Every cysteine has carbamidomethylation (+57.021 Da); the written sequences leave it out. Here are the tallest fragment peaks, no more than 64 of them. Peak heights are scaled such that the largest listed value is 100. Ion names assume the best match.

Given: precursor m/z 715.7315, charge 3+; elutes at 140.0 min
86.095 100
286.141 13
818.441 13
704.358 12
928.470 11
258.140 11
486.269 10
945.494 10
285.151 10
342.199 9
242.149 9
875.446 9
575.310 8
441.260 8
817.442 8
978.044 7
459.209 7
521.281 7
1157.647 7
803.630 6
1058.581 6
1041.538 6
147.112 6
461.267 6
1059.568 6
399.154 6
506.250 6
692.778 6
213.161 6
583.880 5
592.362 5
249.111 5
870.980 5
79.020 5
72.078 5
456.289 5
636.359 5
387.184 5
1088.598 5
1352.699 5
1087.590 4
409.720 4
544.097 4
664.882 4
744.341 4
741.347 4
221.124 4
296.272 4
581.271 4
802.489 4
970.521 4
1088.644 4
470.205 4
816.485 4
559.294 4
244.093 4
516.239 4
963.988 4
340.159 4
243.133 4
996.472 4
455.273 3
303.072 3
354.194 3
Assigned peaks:
147.112 y1
461.267 y4
575.310 y5
704.358 y6
817.442 y7
945.494 y8
1058.581 y9
1157.647 y10
286.141 b3
387.184 b4
875.446 b8
1087.590 b10
928.470 y8-NH3
1041.538 y9-NH3
521.281 y9-NH3++
870.980 y15-H2O++
978.044 y17-H2O++
516.239 b5-H2O
744.341 b7-H2O
970.521 b9-H2O
258.140 a3
242.149 IQ internal
243.133 IE internal
244.093 EN internal
342.199 LDL internal
72.078 imm V
86.095 imm L/I
1088.598 b10 isotope
First choice: DGLTFLDLIVIQIENLNSK - 99%
Molecular formula: C97H161N23O31
Monoisotopic mass: 2144.1729 Da
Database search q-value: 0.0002
Order not fixed by the main ion series: D1-L3, F5-L8, L16-S18

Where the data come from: The sample was taken from Morus alba. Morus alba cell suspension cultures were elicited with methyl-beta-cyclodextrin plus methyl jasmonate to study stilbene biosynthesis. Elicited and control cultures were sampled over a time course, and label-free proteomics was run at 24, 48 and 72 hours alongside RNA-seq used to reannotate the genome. Sample details: material: suspension culture cells; extract: total protein, phenol extraction, tryptic digest. Cleavage enzyme: trypsin. Instrument: 6550 iFunnel Q-TOF LC/MS (fragmentation by CID).